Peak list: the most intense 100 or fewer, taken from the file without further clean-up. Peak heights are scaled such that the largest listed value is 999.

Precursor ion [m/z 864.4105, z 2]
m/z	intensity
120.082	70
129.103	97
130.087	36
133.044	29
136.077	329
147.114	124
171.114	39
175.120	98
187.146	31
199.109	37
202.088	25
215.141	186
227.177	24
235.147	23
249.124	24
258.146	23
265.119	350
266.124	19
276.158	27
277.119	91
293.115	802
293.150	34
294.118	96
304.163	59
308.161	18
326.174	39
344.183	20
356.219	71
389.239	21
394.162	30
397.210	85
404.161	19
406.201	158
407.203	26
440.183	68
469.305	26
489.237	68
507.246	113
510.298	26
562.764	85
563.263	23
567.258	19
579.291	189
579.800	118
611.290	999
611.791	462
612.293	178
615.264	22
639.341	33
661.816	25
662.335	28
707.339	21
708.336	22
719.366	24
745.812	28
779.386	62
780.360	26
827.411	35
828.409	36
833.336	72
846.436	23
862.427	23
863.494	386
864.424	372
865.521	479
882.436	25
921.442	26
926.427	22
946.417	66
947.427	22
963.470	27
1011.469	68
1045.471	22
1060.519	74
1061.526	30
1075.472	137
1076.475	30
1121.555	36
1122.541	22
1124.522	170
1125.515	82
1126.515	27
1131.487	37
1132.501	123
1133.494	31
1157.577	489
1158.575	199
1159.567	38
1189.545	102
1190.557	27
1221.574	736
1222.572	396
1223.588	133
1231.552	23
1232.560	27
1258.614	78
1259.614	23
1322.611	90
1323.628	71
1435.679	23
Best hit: YEITPPTM[+15.9949]SSSEIEK
Confidence in the match: 99%
Modifications: oxidation on M8
Explained intensity: 65%
Bond coverage: 9 of 14
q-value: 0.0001
Measured neutral mass: 1726.806 Da
Peaks accounted for: 611.290 is y11²⁺; 293.115 is b2; 1221.574 is y11; 1157.577 is y11-CH4SO; 611.791 is y11²⁺+i; 1222.572 is y11+i; 265.119 is a2; 136.077 is immonium Y; 1158.575 is y11-CH4SO+i; 579.291 is y11-CH4SO²⁺; 215.141 is int. IT; 612.293 is y11²⁺+2i; 1124.522 is y10; 406.201 is b3; 147.114 is y1; 507.246 is b4; 129.103 is y1-H2O; 294.118 is b2+i; 1322.611 is y12; 397.210 is int. TPPT; 562.764 is y10²⁺; 1060.519 is y10-CH4SO; 489.237 is b4-H2O; 779.386 is y7; 171.114 is int. TP-CO; 326.174 is int. EIT-H2O; 199.109 is int. TP; 130.087 is y1-NH3; 187.146 is int. IT-CO; 1061.526 is y10-CH4SO+i; 276.158 is y2; 963.470 is y9-CH4SO; 407.203 is b3+i; 661.816 is y12²⁺; 258.146 is y2-H2O; 563.263 is y10²⁺+i; 926.427 is y8; 389.239 is y3; 344.183 is int. EIT; 266.124 is a2+i

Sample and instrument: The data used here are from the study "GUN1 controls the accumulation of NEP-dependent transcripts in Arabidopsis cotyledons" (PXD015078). Sample organism: Arabidopsis thaliana. Proteins were cut into peptides with trypsin. The peptides were measured on Q Exactive.